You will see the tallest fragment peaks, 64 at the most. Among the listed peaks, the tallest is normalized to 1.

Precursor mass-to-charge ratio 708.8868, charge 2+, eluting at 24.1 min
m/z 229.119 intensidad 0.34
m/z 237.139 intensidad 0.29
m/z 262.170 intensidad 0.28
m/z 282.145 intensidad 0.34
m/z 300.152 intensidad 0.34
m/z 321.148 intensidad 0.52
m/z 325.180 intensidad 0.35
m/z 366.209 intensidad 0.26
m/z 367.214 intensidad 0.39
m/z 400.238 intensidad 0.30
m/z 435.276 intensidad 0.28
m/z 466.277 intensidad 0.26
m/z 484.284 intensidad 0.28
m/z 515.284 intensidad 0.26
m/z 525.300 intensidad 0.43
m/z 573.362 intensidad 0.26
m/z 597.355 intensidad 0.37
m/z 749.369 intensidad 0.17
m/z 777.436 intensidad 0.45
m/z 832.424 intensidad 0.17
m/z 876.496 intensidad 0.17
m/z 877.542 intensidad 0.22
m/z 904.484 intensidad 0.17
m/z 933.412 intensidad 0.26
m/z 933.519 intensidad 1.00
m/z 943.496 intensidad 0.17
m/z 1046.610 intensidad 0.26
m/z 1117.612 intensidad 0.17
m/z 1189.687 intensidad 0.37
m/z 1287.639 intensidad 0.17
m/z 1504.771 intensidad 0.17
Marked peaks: b(2) at 229.119, b(3)-H2O at 282.145, b(3) at 300.152, y(3) at 435.276, b(5)-H2O at 466.277, b(5) at 484.284, y(9)-NH3^2 at 515.284, y(6) at 777.436, y(7) at 876.496, y(8) at 933.519, y(9) at 1046.610
Peptide call: EVAALGVNIDFIR, probability 0.90
Mods: none; Chemical formula: C64H105N17O19; Precursor error: -12.8 ppm; Share of listed intensity explained: 42%; Bonds covered: 7 of 12

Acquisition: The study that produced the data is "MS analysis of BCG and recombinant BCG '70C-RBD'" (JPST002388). Sample details: organism: Mycobacterium bovis BCG; medium: Sauton medium; extract: SDS-PAGE gel band, in-gel trypsin digest. The digestion used trypsin. What were the spectra measured on? TripleTOF 5600.